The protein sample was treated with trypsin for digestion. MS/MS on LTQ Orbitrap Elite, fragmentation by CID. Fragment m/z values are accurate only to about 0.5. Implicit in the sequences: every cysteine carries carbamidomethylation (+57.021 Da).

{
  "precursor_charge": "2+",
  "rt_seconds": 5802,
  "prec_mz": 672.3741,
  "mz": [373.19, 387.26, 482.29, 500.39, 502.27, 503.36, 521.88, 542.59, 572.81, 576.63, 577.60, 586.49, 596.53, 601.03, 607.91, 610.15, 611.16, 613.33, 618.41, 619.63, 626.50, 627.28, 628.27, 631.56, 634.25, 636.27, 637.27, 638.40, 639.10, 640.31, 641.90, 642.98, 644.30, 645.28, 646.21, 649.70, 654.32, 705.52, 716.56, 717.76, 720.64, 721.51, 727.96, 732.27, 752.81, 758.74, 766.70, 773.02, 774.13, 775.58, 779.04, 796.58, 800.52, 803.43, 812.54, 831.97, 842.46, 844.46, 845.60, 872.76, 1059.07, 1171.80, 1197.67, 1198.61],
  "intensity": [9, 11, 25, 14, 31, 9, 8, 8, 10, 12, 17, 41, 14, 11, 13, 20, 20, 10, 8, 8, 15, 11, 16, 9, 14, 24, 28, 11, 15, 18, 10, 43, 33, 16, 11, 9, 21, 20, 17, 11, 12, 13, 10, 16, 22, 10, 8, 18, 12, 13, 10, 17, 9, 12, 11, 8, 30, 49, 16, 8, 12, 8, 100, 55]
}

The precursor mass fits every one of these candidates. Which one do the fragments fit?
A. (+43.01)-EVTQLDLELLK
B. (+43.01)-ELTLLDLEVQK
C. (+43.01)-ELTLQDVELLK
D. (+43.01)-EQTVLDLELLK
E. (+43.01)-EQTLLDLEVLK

C fits best. b and y ions matched in the spectrum: 6 for A, 10 for B, 13 for C, 7 for D and 7 for E.

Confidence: high, 85%
Interpreted peaks: 373.19 -> y3, 502.27 -> y4, 716.56 -> y6, 844.46 -> y7, 1171.80 -> y10, 586.49 -> y10++, 387.26 -> b3, 500.39 -> b4, 628.27 -> b5, 842.46 -> b7, 1197.67 -> b10, 482.29 -> b4-H2O, 503.36 -> y4 M+1, 845.60 -> y7 M+1, 1198.61 -> b10 M+1